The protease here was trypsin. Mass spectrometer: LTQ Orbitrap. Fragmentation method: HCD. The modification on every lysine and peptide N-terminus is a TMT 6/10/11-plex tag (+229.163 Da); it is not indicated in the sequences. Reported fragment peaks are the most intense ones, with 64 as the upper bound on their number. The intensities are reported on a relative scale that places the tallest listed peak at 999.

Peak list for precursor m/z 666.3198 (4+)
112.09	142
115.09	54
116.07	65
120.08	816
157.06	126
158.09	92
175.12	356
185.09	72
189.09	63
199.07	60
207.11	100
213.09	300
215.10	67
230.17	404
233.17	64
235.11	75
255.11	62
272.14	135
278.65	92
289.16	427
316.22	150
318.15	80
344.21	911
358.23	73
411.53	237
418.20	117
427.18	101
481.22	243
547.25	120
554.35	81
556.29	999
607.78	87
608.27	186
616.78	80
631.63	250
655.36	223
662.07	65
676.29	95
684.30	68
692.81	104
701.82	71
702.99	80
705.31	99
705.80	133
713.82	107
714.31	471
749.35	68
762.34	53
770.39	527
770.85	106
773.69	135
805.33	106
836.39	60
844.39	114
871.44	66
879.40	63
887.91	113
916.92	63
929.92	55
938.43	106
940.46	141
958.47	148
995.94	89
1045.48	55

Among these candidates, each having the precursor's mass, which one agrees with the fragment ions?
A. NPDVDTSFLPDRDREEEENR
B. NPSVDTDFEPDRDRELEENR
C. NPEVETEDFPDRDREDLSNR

Which one? A, NPDVDTSFLPDRDREEEENR.

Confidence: 0.99
Fragment annotation: immonium R-17 = 112.09 | immonium F = 120.08 | y1-17 = 158.09 | y1 = 175.12 | internal PD-28 = 185.09 | internal TS = 189.09 | internal SF-28 = 207.11 | internal PD = 213.09 | internal DV = 215.10 | intact tag = 230.17 | internal SF = 235.11 | y2-17 = 272.14 | y2 = 289.16 | a1 = 316.22 | b1 = 344.21 | y9^3 = 411.53 | y3 = 418.20 | internal PDVD = 427.18 | y7^2 = 481.22 | y4 = 547.25 | b3 = 556.29 | y9-18^2 = 607.78 | y9-17^2 = 608.27 | y9^2 = 616.78 | y15^3 = 631.63 | b4 = 655.36 | p-17^4 = 662.07 | y5 = 676.29 | y17^3 = 702.99 | y11-18^2 = 713.82 | y11-17^2 = 714.31 | b5 = 770.39 | y12-17^2 = 770.85 | y19^3 = 773.69 | y6 = 805.33 | y13-17^2 = 844.39 | b6 = 871.44 | y14-17^2 = 887.91 | y15-17^2 = 938.43 | b7-18 = 940.46 | b7 = 958.47 | y16-17^2 = 995.94 | y17-17^2 = 1045.48